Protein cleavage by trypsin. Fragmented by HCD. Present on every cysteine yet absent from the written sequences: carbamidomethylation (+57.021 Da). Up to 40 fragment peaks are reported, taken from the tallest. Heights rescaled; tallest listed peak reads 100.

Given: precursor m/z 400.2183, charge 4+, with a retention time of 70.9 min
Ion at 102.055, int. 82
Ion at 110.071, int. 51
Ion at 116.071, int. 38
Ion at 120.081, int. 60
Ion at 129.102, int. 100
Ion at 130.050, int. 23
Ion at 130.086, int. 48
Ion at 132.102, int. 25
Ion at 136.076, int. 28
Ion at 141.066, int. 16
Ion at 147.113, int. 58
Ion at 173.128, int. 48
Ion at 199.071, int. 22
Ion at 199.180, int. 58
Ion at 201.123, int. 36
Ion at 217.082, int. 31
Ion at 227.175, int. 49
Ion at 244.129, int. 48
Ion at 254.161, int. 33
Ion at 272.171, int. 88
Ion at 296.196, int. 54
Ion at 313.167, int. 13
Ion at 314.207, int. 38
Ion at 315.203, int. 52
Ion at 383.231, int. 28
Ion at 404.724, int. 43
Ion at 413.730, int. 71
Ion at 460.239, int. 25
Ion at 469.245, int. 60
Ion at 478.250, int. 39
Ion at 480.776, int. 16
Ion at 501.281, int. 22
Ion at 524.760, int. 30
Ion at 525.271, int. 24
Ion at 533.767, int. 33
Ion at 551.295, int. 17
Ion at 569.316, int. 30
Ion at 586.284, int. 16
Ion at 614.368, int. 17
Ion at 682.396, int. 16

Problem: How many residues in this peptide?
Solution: It contains 14 residues.

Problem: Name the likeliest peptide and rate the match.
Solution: ILSLSEEGSLERHK
Certainty: confident

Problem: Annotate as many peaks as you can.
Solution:
m/z 147.11: y1 +K
m/z 569.32: y4 +ERH
m/z 682.40: y5 +L
m/z 413.73: y7 2+ +GS
m/z 478.25: y8 2+ +E
m/z 586.28: y10 2+ +SE
m/z 227.18: b2 +IL
m/z 314.21: b3 +S
m/z 129.10: y1-H2O
m/z 130.09: y1-NH3
m/z 404.72: y7-H2O 2+
m/z 469.25: y8-H2O 2+
m/z 533.77: y9-H2O 2+
m/z 296.20: b3-H2O
m/z 199.18: a2
m/z 173.13: int(LS-CO)
m/z 199.07: int(SE-H2O)
m/z 201.12: int(LS)
m/z 217.08: int(SE)
m/z 102.06: E immonium
m/z 110.07: H immonium

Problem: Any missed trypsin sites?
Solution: Missed sites: 1, after R12.